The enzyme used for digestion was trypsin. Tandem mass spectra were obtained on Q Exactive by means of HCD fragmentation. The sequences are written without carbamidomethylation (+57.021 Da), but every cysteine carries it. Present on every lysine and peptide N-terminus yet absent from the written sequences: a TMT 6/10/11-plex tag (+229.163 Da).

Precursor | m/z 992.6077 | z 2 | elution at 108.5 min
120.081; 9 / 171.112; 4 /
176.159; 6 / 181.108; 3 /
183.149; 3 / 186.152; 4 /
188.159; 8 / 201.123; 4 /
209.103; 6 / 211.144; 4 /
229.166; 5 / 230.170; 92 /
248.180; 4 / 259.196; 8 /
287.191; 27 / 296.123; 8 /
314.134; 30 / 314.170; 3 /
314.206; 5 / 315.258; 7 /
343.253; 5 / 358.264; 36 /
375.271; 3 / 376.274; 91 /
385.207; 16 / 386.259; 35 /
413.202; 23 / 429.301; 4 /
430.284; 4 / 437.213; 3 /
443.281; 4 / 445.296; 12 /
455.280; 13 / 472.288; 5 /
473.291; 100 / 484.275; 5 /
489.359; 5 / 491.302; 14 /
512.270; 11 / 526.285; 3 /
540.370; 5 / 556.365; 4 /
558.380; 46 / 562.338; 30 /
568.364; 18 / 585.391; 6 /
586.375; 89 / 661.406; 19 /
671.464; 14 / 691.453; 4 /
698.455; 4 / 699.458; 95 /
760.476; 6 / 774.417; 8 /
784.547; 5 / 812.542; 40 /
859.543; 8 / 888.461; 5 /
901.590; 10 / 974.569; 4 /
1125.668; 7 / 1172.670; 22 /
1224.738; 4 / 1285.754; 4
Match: GVSLLLPTDVVVADK (almost certain)
Modified residues: only the fixed ones
Calculated monoisotopic mass: 1983.2022 Da
Mass error: -0.7 ppm
Backbone bonds with an ion: 13 of 14
Measured neutral mass: 1983.201 Da
Fragment annotation: 376.27 (y1); 491.30 (y2); 562.34 (y3); 661.41 (y4); 760.48 (y5); 859.54 (y6); 974.57 (y7); 1172.67 (y9); 1285.75 (y10); 287.19 (b1); 386.26 (b2); 473.29 (b3); 586.38 (b4); 699.46 (b5); 812.54 (b6); 1125.67 (b9); 1224.74 (b10); 455.28 (b3-H2O); 568.36 (b4-H2O); 259.20 (a1); 358.26 (a2); 445.30 (a3); 558.38 (a4); 671.46 (a5); 784.55 (a6); 171.11 (int(VA)); 183.15 (int(LP-CO)); 201.12 (int(SL)); 211.14 (int(LP)); 296.12 (int(PTD-H2O)); 314.13 (int(PTD)); 314.17 (int(DVV)); 314.21 (int(SLL)); 385.21 (int(VVAD)); 413.20 (int(PTDV)); 512.27 (int(PTDVV)); 230.17 (tag ion)